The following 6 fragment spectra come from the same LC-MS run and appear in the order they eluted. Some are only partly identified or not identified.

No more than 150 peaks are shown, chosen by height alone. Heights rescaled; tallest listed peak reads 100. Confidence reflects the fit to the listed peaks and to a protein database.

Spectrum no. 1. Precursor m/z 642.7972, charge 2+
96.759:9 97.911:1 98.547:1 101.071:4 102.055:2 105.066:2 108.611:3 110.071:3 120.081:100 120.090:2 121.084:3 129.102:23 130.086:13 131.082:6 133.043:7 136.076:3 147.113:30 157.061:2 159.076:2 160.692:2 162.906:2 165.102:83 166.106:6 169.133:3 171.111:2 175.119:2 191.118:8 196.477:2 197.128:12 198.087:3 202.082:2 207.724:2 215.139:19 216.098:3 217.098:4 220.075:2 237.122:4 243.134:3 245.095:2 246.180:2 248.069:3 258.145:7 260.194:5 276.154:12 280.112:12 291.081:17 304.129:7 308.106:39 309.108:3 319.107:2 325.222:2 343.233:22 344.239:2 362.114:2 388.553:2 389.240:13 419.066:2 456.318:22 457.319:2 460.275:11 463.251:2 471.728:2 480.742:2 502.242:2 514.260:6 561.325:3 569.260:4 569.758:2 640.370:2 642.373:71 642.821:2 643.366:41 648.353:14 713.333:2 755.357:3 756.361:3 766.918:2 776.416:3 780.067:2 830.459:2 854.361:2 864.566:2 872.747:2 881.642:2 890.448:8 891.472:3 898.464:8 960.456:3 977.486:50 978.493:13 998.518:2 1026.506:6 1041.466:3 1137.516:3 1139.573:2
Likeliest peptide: FC(cam)SNQSTALEK (secure, 99%)
Peak annotations:
| m/z | ion |
|---|---|
| 101.071 | imm Q |
| 102.055 | imm E |
| 120.081 | imm F |
| 121.084 | imm F M+1 |
| 129.102 | y1-H2O |
| 130.086 | y1-NH3 |
| 133.043 | imm C(cam) |
| 147.113 | y1 |
| 198.087 | QS-H2O internal |
| 202.082 | SN internal |
| 215.139 | LE-CO internal |
| 216.098 | QS internal |
| 220.075 | C(cam)S-CO internal |
| 243.134 | LE internal |
| 248.069 | C(cam)S internal |
| 258.145 | y2-H2O |
| 276.154 | y2 |
| 280.112 | a2 |
| 308.106 | b2 |
| 309.108 | b2 M+1 |
| 362.114 | C(cam)SN internal |
| 389.240 | y3 |
| 460.275 | y4 |
| 561.325 | y5 |
| 569.260 | y10(2+) |
| 569.758 | y10(2+) M+1 |
| 648.353 | y6 |
| 776.416 | y7 |
| 890.448 | y8 |
| 960.456 | y9-NH3 |
| 977.486 | y9 |
| 978.493 | y9 M+1 |
| 1137.516 | y10 |

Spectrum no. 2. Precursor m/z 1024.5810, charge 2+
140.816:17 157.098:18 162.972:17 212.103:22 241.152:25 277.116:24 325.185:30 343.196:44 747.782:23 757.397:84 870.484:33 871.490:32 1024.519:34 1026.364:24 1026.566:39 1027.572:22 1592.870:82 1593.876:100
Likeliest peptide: TAIGLPEVQLGVLPAAGGTQR (probable, 90%)
Peak annotations:
| m/z | ion |
|---|---|
| 157.098 | GV internal |
| 325.185 | b4-H2O |
| 343.196 | b4 |
| 757.397 | y8 |
| 870.484 | y9 |
| 871.490 | y9 M+1 |
| 1026.566 | y11 |
| 1027.572 | y11 M+1 |
| 1592.870 | y16 |
| 1593.876 | y16 M+1 |

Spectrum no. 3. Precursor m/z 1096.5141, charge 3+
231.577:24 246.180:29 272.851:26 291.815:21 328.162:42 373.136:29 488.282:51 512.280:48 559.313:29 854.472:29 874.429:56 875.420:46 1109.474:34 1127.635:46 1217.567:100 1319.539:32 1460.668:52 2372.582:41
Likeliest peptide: AINNVVAAC(cam)KNESVDEDLQEDVDEAANQVK (uncertain, 60%)
Peak annotations:
| m/z | ion |
|---|---|
| 246.180 | y2 |
| 328.162 | NNV internal |
| 373.136 | QED internal |
| 488.282 | y4 |
| 512.280 | b5 |
| 559.313 | y5 |
| 874.429 | y8 |
| 1217.567 | y11 |

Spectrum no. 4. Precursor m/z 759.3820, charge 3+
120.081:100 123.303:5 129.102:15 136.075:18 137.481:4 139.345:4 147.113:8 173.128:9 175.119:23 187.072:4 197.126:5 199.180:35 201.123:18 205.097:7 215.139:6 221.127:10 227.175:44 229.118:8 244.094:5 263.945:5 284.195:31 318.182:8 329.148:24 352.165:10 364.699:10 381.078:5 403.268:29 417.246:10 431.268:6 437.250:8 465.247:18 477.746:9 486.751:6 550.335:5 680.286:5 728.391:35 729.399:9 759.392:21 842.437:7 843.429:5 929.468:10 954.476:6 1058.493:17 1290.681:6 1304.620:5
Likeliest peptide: NKTEVDAITFVESNPVDLER (probable, 90%)
Peak annotations:
| m/z | ion |
|---|---|
| 120.081 | imm F |
| 175.119 | y1 |
| 187.072 | DA internal |
| 197.126 | PV internal |
| 201.123 | EV-CO internal |
| 215.139 | IT internal |
| 229.118 | EV internal |
| 364.699 | y6(2+) |
| 417.246 | y3 |
| 477.746 | b9-H2O(2+) |
| 486.751 | b9(2+) |
| 728.391 | y6 |
| 729.399 | y6 M+1 |
| 842.437 | y7 |
| 929.468 | y8 |
| 954.476 | b9-H2O |

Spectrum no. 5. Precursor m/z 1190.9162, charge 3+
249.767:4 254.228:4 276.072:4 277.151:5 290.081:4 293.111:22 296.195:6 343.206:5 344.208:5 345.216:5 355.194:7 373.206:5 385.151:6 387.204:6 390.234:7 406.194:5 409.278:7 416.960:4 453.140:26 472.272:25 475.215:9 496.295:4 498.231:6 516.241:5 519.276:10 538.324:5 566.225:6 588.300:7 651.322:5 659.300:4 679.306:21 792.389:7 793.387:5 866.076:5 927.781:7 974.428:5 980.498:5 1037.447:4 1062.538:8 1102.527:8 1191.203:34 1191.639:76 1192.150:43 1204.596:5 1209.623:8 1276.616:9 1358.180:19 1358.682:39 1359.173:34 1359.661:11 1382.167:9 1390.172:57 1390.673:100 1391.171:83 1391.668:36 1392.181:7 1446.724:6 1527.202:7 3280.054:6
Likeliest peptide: LLYEC(cam)IPMAYVM(ox)EQAGGLATTGEKDILDVEPK (outside chance, 30%) or LLYEC(cam)IPM(ox)AYVMEQAGGLATTGEKDILDVEPK (outside chance, 30%)
The peaks do not settle the modification site.
Peak annotations (best match):
| m/z | ion |
|---|---|
| 355.194 | y3-H2O |
| 373.206 | y3 |
| 390.234 | b3 |
| 406.194 | LYE internal |
| 453.140 | YEC(cam) internal |
| 472.272 | y4 |
| 519.276 | b4 |
| 566.225 | LYEC(cam) internal |
| 679.306 | b5 |
| 792.389 | b6 |
| 793.387 | b6 M+1 |
| 1390.172 | y26(2+) |
| 1390.673 | y26(2+) M+1 |
| 1391.171 | y26(2+) M+2 |
| 1391.668 | y26(2+) M+3 |
| 1446.724 | y27(2+) |

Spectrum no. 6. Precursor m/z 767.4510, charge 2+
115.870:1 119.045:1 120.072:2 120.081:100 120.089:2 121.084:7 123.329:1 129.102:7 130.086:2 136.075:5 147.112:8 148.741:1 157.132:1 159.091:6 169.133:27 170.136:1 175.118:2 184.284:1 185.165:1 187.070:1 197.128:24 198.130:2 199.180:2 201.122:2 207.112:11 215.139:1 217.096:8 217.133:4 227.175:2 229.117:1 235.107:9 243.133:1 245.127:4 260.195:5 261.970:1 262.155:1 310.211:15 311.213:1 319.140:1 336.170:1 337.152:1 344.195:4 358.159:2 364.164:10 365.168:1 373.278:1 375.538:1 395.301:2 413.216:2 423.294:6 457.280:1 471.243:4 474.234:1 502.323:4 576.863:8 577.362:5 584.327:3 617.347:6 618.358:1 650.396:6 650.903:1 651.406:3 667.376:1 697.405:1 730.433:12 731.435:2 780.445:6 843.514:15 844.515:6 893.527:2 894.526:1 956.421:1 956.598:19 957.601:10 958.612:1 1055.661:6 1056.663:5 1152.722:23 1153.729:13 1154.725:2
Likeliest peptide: FSFPVIILDEILK (secure, 99%)
Peak annotations:
| m/z | ion |
|---|---|
| 120.081 | imm F |
| 121.084 | imm F M+1 |
| 129.102 | y1-H2O |
| 130.086 | y1-NH3 |
| 147.112 | y1 |
| 169.133 | PV-CO internal |
| 170.136 | PV-CO internal M+1 |
| 197.128 | PV internal |
| 198.130 | PV internal M+1 |
| 199.180 | II-CO internal |
| 201.122 | LD-CO internal |
| 207.112 | a2 |
| 215.139 | EI-CO internal |
| 217.096 | b2-H2O |
| 217.133 | FP-CO internal |
| 227.175 | II internal |
| 229.117 | LD internal |
| 235.107 | b2 |
| 243.133 | EI internal |
| 245.127 | FP internal |
| 260.195 | y2 |
| 310.211 | PVI internal |
| 311.213 | PVI internal M+1 |
| 344.195 | FPV internal |
| 358.159 | LDE internal |
| 364.164 | b3-H2O |
| 365.168 | b3-H2O M+1 |
| 373.278 | y3 |
| 423.294 | PVII internal |
| 457.280 | FPVI internal |
| 471.243 | ILDE internal |
| 502.323 | y4 |
| 576.863 | y10(2+) |
| 577.362 | y10(2+) M+1 |
| 617.347 | y5 |
| 650.396 | y11(2+) |
| 650.903 | y11(2+) M+1 |
| 651.406 | PVIILD internal |
| 730.433 | y6 |
| 731.435 | y6 M+1 |
| 843.514 | y7 |
| 844.515 | y7 M+1 |
| 956.598 | y8 |
| 957.601 | y8 M+1 |
| 958.612 | y8 M+2 |
| 1055.661 | y9 |
| 1056.663 | y9 M+1 |
| 1152.722 | y10 |
| 1153.729 | y10 M+1 |
| 1154.725 | y10 M+2 |

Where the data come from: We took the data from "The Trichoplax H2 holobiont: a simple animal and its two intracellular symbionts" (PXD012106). The sample analysed here came from Trichoplax sp. H2. Proteins were proteolysed with trypsin. The peptide ions were fragmented by HCD; the mass spectrometer was Q Exactive.